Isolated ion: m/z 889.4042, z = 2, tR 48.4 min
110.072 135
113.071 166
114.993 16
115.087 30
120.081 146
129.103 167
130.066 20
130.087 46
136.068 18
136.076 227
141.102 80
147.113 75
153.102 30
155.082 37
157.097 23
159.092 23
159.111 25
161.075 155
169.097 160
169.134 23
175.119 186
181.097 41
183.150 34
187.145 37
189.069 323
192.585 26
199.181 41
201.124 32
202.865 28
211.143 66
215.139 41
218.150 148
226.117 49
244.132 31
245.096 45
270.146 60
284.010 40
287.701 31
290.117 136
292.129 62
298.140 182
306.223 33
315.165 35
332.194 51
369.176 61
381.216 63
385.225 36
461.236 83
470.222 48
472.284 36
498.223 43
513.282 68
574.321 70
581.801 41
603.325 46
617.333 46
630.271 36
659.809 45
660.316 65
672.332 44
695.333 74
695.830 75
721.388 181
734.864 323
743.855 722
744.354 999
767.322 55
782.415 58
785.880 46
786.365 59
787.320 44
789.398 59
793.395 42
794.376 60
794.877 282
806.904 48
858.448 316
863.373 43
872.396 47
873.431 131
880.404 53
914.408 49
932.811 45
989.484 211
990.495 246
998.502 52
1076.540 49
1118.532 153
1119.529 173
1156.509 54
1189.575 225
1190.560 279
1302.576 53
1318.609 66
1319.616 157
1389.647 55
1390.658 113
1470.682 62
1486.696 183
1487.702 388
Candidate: (carb)-M(ox)TPAEAEMHFLENAK
Probability: 90%
Modifications: carbamylation on the N-terminus and oxidation on M1 | Chemical formula: C75H116N20O26S2 | Share of listed intensity explained: 49% | Taxon: Homo sapiens | Observed mass: 1776.794 Da
Assigned peaks:
147.113 y1
218.150 y2
332.194 y3
461.236 y4
574.321 y5
721.388 y6
858.448 y7
989.484 y8
1118.532 y9
1189.575 y10
1318.609 y11
659.809 y11^2+
1389.647 y12
695.333 y12^2+
1486.696 y13
743.855 y13^2+
794.376 y14^2+
129.103 y1-H2O
130.087 y1-NH3
201.124 y2-NH3
315.165 y3-NH3
270.146 TPA internal
298.140 PAE internal
369.176 PAEA internal
498.223 PAEAE internal
110.072 immonium H
120.081 immonium F
660.316 y11^2+ M+1
695.830 y12^2+ M+1
744.354 y13^2+ M+1
990.495 y8 M+1
1119.529 y9 M+1

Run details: Organism: Homo sapiens. These are HCD spectra.